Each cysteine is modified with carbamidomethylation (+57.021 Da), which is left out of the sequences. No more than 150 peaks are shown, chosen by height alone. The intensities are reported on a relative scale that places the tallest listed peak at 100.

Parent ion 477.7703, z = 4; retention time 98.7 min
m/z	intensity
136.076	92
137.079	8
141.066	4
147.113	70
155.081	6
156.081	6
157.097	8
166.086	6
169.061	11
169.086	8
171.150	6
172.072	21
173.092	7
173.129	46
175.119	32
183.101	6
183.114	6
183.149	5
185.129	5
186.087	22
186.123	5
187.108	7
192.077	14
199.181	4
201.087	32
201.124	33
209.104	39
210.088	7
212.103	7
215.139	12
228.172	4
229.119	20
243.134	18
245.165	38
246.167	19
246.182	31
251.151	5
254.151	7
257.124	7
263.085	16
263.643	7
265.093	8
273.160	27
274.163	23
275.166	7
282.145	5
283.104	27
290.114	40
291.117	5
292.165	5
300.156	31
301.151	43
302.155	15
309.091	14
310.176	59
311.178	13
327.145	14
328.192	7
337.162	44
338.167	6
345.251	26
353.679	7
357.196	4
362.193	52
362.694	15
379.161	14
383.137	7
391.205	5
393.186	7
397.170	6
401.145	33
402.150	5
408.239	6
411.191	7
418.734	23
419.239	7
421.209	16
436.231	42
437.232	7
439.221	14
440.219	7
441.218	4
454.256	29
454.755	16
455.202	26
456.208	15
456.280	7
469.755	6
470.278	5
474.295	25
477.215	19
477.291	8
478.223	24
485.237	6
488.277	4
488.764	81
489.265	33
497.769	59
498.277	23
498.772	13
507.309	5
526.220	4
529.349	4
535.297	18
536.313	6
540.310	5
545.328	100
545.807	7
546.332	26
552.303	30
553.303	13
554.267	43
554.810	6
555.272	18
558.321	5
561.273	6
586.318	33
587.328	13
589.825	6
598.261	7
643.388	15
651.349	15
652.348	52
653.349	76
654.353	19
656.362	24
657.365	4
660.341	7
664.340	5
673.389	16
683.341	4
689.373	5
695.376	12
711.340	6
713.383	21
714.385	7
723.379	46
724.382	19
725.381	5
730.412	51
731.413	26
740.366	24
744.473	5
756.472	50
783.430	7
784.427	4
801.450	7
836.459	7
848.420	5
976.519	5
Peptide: KGN(+0.98)TALHIASLAGQAEVVK
ID confidence: high, 98%
Modified residues: deamidation on N3
Formula: C83H142N24O27
Calculated monoisotopic mass: 1907.0476 Da
Error: +2.3 ppm
Explained intensity: 46%
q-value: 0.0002
Order not fixed by the main ion series: K1-G2, T4-L6
Peak annotations:
mz,ion
147.113,y1
155.081,int TA-H2O
173.092,int TA
173.129,y3++
183.114,int SL-H2O
185.129,int AL
186.087,int GQ
186.123,b2
201.087,int AE
201.124,int SL
228.172,y2-H2O
229.119,int EV
246.182,y2
251.151,int LH
257.124,int AGQ
273.160,a3
282.145,int AEV-H2O
300.156,int AEV
301.151,b3
302.155,b3 isotope
328.192,y6-H2O++
345.251,y3
353.679,b7-NH3++
357.196,y7-NH3++
362.193,b7++
362.694,b7++ isotope
418.734,b8++
419.239,b8++ isotope
454.256,b9++
454.755,b9++ isotope
456.280,y4-H2O
474.295,y4
488.764,b10-H2O++
489.265,b10-H2O++ isotope
497.769,b10++
545.328,y5
545.807,b11-NH3++
546.332,y5 isotope
558.321,a6
586.318,b6
589.825,b12++
656.362,y6-NH3
657.365,y6-NH3 isotope
673.389,y6
713.383,y7-NH3
714.385,y7-NH3 isotope
723.379,b7
724.382,b7 isotope
725.381,b7 2nd isotope
730.412,y7
731.413,y7 isotope
783.430,y8-H2O
784.427,y8-H2O isotope
801.450,y8
836.459,b8
976.519,b10-H2O

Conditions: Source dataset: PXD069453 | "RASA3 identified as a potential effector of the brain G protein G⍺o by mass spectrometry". Organism(s): Mus musculus. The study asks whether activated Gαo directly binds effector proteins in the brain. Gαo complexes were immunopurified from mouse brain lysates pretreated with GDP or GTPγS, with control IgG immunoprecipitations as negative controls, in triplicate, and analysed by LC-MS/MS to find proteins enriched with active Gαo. Conditions of this sample: material: whole brain lysate immunoprecipitate; treatment: control IgG IP; extract: gel plug in-gel tryptic digest. Digestion of the proteins employed trypsin. Instrument for these spectra: Q Exactive Plus.